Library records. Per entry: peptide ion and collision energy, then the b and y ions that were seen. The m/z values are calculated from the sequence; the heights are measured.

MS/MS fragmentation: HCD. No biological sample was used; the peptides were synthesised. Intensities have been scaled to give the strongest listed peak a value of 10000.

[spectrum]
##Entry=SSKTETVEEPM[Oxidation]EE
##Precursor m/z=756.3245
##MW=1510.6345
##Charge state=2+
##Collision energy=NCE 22
#Product m/z	Relative	Annotation
148.060	200	y1
277.103	1000	y2
303.166	400	b3
404.214	200	b4
424.138	600	y3
521.191	10000	y4
533.257	900	b5
544.759	200	b10(2+)
618.277	500	b11(2+)
634.304	1100	b6
650.234	1801	y5
669.292	300	y11(2+)
682.798	1300	b12(2+)
733.373	3301	b7
779.276	1700	y6
862.415	2000	b8
878.345	600	y7
979.392	500	y8
991.458	4700	b9
1088.511	200	b10
1209.483	100	y10
1235.546	800	b11

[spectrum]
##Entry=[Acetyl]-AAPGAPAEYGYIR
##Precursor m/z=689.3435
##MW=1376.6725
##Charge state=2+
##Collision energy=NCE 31
#Product m/z	Relative	Annotation
175.119	700	y1
185.092	400	b2
282.145	400	b3
288.203	200	y2
339.166	2400	b4
410.203	300	b5
484.745	2500	y8(2+)
508.288	600	y4
520.264	700	y9(2+)
597.301	5801	y11(2+)
632.820	500	y12(2+)
671.351	1200	y5
800.394	800	y6
871.431	900	y7
968.484	10000	y8
1039.521	600	y9
1096.542	1600	y10
1193.595	1000	y11

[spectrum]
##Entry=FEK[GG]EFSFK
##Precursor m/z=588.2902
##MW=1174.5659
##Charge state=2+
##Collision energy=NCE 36
#Product m/z	Relative	Annotation
147.113	10000	y1
277.118	3999	b2
294.181	6001	y2
381.213	8101	y3
519.256	4299	b3
528.282	8999	y4
648.299	1400	b4
657.324	8398	y5
795.367	800	b5
899.462	9302	y6
1028.505	5200	y7

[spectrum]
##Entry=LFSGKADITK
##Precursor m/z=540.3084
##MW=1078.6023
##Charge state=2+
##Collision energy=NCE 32
#Product m/z	Relative	Annotation
147.113	1600	y1
248.160	1300	y2
261.160	2500	b2
338.205	200	y6(2+)
348.192	300	b3
361.245	1200	y3
366.716	400	y7(2+)
410.232	3501	y8(2+)
476.271	500	y4
483.766	5000	y9(2+)
533.308	100	b5
547.309	1500	y5
604.345	200	b6
675.404	500	y6
719.372	1200	b7
732.425	2100	y7
819.457	10000	y8
832.456	400	b8
933.504	200	b9
966.525	1600	y9